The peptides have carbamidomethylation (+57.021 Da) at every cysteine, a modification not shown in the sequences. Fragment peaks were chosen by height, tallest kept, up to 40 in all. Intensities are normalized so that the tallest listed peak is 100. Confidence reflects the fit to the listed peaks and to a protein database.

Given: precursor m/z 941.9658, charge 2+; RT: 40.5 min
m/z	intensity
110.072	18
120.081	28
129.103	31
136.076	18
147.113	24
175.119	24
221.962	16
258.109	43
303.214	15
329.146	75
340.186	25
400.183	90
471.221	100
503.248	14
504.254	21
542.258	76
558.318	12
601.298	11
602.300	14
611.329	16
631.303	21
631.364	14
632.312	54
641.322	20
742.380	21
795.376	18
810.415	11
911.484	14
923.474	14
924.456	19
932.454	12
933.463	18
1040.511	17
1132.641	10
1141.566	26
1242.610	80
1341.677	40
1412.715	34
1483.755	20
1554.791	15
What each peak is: 147.113 [y1 +K], 611.329 [y6], 1040.511 [y10], 1141.566 [y11 +T], 1242.610 [y12 +T], 1341.677 [y13 +V], 1412.715 [y14 +A], 1483.755 [y15 +A], 1554.791 [y16 +A], 258.109 [b3 +[+42.0106]-SGA], 329.146 [b4 +A], 400.183 [b5 +A], 471.221 [b6 +A], 542.258 [b7 +A], 641.322 [b8 +V], 742.380 [b9 +T], 129.103 [y1-H2O], 933.463 [parent-NH3 2+], 110.072 [Imm-H]
Candidates: {"[+42.0106]-SGAAAAAVTTETAQHAQGAK": 0.99}
Mods: acetylation on the N-terminus
Precursor error: -0.5 ppm
Matched intensity: 67%
Protein match: Ferrochelatase, mitochondrial (FECH, P22830)
Organism: Homo sapiens
Observed mass: 1881.917 Da

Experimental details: Biological source: Homo sapiens. Sample details: material: kidney tissue; method: LC-MS/MS, Q Exactive HF. Peptides were generated by digestion with trypsin. These are HCD spectra.